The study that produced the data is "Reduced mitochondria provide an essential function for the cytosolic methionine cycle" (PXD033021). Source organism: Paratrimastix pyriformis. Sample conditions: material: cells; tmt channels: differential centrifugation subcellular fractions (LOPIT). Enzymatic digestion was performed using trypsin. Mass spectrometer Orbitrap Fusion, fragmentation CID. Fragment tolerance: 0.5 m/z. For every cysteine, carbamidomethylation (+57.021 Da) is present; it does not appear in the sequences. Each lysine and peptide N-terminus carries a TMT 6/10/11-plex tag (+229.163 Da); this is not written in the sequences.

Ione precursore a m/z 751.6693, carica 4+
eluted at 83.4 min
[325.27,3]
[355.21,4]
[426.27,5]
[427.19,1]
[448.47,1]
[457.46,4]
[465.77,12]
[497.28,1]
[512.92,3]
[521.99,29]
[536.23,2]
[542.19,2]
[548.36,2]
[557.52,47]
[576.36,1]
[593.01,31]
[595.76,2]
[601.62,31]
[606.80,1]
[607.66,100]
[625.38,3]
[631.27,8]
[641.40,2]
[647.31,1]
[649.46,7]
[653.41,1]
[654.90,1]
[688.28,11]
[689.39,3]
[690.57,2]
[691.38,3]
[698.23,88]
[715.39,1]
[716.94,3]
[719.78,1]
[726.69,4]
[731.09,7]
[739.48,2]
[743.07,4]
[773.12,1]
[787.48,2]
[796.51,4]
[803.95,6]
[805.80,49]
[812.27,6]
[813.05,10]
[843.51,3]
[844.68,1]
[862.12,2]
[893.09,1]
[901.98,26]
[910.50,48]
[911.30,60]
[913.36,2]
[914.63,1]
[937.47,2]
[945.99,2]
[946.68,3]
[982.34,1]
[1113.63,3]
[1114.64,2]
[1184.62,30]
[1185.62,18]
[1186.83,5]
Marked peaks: 521.99 is b_7++, 557.52 is b_8++, 593.01 is b_9++, 607.66 is y_13+++, 631.27 is y_14+++, 688.28 is b_4, 689.39 is b_4 iso1, 698.23 is y_9++ or y_16+++, 796.51 is b_13-H2O++, 805.80 is b_13++, 843.51 is y_6, 844.68 is y_6 iso1, 862.12 is y_12++, 910.50 is y_13++, 913.36 is b_6, 1113.63 is b_8, 1114.64 is b_8 iso1, 1184.62 is b_9, 1185.62 is b_9 iso1
Peptide: AEEEPQEAAPVQTPPKPVAAEK
Confidence in the match: firm
PTMs: only the fixed ones
Theoretical neutral mass: 3002.6533 Da
Error: -1.7 ppm
Share of listed intensity explained: 66%
Backbone bonds with an ion: 8 of 21
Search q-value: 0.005
Source protein: Hyaluronan/mRNA-binding protein domain-containing protein (PAPYR_10430, A0ABQ8U5Z8)
Protein positions: 14-35
Organism: Paratrimastix pyriformis
Precursor neutral mass: 3002.648 Da
Residues the ladder does not order: A1-E4, P5-Q6, V11-T13, P14-K16, P17-K22